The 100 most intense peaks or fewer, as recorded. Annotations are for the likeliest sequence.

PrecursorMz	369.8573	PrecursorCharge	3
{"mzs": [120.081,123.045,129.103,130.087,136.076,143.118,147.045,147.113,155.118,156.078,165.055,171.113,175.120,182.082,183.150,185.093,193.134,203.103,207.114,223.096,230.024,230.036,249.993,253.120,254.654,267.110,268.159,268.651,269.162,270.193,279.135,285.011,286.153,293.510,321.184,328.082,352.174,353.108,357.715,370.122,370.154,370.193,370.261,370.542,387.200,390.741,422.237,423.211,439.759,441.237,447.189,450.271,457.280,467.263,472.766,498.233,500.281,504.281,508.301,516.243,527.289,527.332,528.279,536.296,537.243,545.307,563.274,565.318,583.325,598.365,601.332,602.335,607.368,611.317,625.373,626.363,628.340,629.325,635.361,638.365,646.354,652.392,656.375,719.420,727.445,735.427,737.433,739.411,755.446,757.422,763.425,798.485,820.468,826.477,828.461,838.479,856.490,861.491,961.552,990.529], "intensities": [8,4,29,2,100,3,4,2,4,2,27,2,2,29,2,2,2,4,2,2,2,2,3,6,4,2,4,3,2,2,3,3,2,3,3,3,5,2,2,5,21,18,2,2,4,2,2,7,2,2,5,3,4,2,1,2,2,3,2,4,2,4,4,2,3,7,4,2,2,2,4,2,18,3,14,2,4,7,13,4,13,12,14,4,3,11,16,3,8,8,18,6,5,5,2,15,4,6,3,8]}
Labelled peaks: y1 182.082, b2 267.110, b3 423.211, b4 536.296, b4++ 268.651, b5 635.361, b6 763.425, b3-H2O++ 203.103, a4 508.301, a5 607.368, a6 735.427, int(IVQY) 504.281, imm. Y 136.076
Top hit: HERIVQYY (99%)
Mods: none
Formula: C51H74N14O14
Calculated mass: 1106.5509 Da
Error: -0.7 ppm
Share of listed intensity explained: 33%
Cleavages seen: 6 of 7
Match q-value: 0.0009
Probably co-isolated: TERELKVAY (3+, m/z 370.20): y2 253.120, b3 387.200, b4 516.243, b5 629.325, b6 757.422, b7 856.490

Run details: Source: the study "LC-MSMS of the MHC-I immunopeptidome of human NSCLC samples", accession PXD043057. The sample analysed here came from Homo sapiens. Conditions of this sample: material: lung tumor tissue; clinical group: non-small cell lung carcinoma; extract: MHC class I immunoprecipitation (W6/32), eluted peptides. Was there a digestion step? No, the peptides were measured without protease treatment. The instrument was orbitrap.